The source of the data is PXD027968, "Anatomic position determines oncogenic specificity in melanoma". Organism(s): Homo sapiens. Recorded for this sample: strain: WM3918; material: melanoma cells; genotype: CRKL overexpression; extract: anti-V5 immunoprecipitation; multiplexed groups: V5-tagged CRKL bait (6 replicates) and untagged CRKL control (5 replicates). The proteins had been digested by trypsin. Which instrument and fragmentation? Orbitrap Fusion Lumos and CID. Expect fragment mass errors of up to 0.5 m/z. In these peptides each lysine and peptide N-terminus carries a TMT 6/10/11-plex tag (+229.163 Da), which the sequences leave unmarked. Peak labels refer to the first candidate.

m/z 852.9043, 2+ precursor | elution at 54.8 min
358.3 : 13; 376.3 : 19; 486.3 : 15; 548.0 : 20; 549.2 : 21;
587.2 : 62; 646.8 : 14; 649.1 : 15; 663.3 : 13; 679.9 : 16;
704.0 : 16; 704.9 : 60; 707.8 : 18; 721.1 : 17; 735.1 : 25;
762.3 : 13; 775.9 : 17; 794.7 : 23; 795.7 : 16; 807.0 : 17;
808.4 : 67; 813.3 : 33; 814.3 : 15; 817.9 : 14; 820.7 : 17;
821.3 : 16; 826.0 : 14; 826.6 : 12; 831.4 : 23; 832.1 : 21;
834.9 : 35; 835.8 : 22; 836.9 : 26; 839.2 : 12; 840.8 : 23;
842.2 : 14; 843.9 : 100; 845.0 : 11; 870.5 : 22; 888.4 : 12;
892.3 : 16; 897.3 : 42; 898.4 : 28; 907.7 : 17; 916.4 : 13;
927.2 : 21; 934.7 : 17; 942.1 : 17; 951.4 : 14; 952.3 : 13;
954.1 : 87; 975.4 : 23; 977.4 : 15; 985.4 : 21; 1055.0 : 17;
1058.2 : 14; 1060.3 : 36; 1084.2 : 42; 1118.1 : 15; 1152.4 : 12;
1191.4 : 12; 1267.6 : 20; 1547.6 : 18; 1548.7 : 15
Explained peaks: 892.3 -> y10, 587.2 -> b4, 813.3 -> b6 +PE, 870.5 -> b7 +G, 1152.4 -> b11, 1267.6 -> b12 +D, 663.3 -> y7-H2O, 843.9 -> precursor-H2O^2+, 814.3 -> b6 isotope
Likeliest peptide: TAGQPEGGPGADFGQS - likely